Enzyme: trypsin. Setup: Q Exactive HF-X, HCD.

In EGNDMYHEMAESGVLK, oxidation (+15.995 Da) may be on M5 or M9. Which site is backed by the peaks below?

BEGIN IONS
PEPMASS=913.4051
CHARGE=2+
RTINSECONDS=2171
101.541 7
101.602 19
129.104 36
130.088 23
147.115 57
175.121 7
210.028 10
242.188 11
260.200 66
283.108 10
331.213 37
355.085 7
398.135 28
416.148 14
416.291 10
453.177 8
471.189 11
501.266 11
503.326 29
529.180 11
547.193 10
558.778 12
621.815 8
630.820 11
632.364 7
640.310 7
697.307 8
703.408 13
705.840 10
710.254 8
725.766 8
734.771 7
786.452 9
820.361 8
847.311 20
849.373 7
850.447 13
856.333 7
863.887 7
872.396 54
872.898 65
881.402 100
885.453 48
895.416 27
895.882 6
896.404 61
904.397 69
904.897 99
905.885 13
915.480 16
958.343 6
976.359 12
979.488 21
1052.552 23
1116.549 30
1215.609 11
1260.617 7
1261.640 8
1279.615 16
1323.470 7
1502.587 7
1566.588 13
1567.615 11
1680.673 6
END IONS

For b7 at 847.311, y9 at 979.488 and y10 at 1116.549, M9 gives a match and placement on M5 gives none. The modification is on M9: EGNDMYHEM[Oxidation]AESGVLK.

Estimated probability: 0.99
Peak identities: y1-H2O at 129.104, y1-NH3 at 130.088, y1 at 147.115, y2-H2O at 242.188, y2 at 260.200, b3-H2O at 283.108, b4-H2O at 398.135, b4 at 416.148, y4 at 416.291, y5 at 503.326, b5-H2O at 529.180, b5 at 547.193, y10^2 at 558.778, y6 at 632.364, y11^2 at 640.310, y7 at 703.408, b6 at 710.254, y14^2 at 820.361, b7 at 847.311, y8 at 850.447, parent-CH4SO^2 at 881.402, parent-H2O^2 at 904.397, parent-NH3^2 at 904.897, b8-H2O at 958.343, b8 at 976.359, y9 at 979.488, y10-CH4SO at 1052.552, y10 at 1116.549, y11-CH4SO at 1215.609, y11 at 1279.615, b11 at 1323.470, b14 at 1566.588